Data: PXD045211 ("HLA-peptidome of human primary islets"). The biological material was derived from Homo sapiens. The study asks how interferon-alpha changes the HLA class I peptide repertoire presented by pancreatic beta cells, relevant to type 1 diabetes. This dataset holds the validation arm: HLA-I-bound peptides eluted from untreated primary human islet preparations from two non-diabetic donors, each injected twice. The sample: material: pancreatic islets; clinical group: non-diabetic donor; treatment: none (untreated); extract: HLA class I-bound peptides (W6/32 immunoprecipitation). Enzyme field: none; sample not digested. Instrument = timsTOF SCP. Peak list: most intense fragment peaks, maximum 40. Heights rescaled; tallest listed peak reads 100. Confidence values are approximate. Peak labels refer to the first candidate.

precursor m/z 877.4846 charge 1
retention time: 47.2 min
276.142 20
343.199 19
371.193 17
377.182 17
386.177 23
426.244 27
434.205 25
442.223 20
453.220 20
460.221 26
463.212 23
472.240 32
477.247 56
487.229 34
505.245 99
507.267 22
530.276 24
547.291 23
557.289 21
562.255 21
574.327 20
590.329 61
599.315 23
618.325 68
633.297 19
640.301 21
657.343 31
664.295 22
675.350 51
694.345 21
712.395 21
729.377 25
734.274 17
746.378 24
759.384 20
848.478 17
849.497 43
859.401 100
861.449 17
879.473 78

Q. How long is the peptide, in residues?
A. It has 9 residues.

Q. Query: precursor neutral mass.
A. Computed: 876.477 Da. Method: (m/z − 1.00728) × 1.

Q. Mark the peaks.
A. b2 at 276.142, internal SAAI at 343.199, b4 at 434.205, a5 at 477.247, b5-H2O at 487.229, b5 at 505.245, a6 at 590.329, b6 at 618.325, b7-H2O at 657.343, b7 at 675.350, y8-H2O at 712.395, b8-NH3 at 729.377, b8 at 746.378

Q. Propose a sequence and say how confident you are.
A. FQSAAIGAL - 95%; alternatively SGAFAALGAL - 5%
Different peptides fit this precursor.

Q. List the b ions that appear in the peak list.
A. b2, b4, b5, b6, b7 and b8.

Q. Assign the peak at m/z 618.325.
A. m/z 618.325 corresponds to b6, i.e. the first 6 residues (FQSAAI), charge 1+.